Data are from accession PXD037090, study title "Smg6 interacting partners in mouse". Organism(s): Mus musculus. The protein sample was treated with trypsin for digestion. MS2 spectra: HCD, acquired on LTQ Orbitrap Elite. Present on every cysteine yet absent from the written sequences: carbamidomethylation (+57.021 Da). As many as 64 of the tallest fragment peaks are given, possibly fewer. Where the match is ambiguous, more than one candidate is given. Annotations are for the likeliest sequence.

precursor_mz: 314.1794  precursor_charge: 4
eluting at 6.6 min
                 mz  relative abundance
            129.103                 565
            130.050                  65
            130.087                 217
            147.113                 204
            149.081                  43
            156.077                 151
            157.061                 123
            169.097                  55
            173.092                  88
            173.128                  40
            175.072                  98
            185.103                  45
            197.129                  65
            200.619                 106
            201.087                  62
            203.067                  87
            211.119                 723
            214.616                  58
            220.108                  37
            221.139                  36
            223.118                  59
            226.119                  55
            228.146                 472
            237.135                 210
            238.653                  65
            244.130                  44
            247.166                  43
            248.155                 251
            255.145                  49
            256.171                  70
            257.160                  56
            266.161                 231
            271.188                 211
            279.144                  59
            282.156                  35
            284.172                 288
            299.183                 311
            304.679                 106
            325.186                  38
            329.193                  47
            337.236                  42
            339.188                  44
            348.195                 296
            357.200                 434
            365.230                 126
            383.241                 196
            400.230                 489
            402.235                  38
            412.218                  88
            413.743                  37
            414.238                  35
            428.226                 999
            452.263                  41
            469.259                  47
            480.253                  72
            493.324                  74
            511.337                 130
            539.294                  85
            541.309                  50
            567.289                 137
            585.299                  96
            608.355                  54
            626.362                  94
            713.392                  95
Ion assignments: [(129.103, "y1-H2O+"), (130.087, "y1-NH3+"), (147.113, "y1+"), (173.092, "int. AE-CO"), (175.072, "int. SD-CO"), (201.087, "int. AE"), (203.067, "int. SD"), (211.119, "b2-NH3+"), (214.616, "b4++"), (228.146, "b2+"), (237.135, "int. VH"), (244.130, "int. DK"), (256.171, "y4++"), (266.161, "y2-H2O+"), (271.188, "a3+"), (282.156, "b3-NH3+"), (284.172, "y2+"), (299.183, "b3+"), (304.679, "y5-H2O++"), (348.195, "y6-H2O++"), (357.200, "y6++"), (365.230, "y3-H2O+"), (383.241, "y3+"), (400.230, "a4+"), (413.743, "y7++"), (428.226, "b4+"), (469.259, "y8-H2O++"), (480.253, "int. DKVH"), (493.324, "y4-H2O+"), (511.337, "y4+"), (541.309, "b5+"), (608.355, "y5-H2O+"), (626.362, "y5+"), (713.392, "y6+")]
Potential peptides:
* ARAELSDKVHK 99%
PTMs: none
Explained intensity: 78%
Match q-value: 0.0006
Source protein: Myosin-11 (Myh11, O08638)
Protein's organism: Mus musculus
Order taken from the database: A1-R2